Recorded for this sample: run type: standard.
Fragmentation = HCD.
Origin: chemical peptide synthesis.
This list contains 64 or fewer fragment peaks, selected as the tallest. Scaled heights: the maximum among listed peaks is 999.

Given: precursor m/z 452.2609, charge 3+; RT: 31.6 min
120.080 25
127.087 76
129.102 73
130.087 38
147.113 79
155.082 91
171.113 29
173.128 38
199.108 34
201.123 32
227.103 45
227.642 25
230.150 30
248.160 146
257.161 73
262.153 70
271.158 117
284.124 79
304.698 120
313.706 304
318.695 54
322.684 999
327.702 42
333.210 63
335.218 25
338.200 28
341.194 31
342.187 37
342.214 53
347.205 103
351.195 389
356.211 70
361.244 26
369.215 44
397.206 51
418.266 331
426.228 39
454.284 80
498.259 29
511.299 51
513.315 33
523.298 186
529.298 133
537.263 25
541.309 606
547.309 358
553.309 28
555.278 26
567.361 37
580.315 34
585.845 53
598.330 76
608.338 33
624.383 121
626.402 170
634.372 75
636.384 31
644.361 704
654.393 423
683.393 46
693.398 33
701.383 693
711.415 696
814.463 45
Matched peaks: 147.113: y1+ +K, 248.160: y2+ +T, 361.244: y3+ +I, 418.266: y4+ +G, 547.309: y5+ +E, 644.361: y6+ +P, 322.684: y6++, 701.383: y7+ +G, 351.195: y7++, 814.463: y8+ +L, 585.845: y11++ +RLS, 634.372: y12++ +P, 341.194: b3+ +SPR, 227.642: b4++ +L, 541.309: b5+ +S, 271.158: b5++, 654.393: b6+ +L, 327.702: b6++, 711.415: b7+ +G, 356.211: b7++, 129.102: y1-H2O+, 130.087: y1-NH3+, 230.150: y2-H2O+, 201.123: y4-NH3++, 529.298: y5-H2O+, 342.187: y7-H2O++, 523.298: b5-H2O+, 262.153: b5-H2O++, 636.384: b6-H2O+, 318.695: b6-H2O++, 693.398: b7-H2O+, 347.205: b7-H2O++, 513.315: a5+, 626.402: a6+, 127.087: int GP-CO, 155.082: int GP, 171.113: int LG, 199.108: int PE-CO, 227.103: int PE, 284.124: int GPE, 397.206: int LGPE, 498.259: int PEGIT, 567.361: int PRLSL, 624.383: int PRLSLG
Ranking: {"SPRLSLGPEGITK": "99%"}
Elemental formula: C59H103N17O19; Share of listed intensity explained: 86%; Measured neutral mass: 1353.761 Da; Order not shown by the fragments: none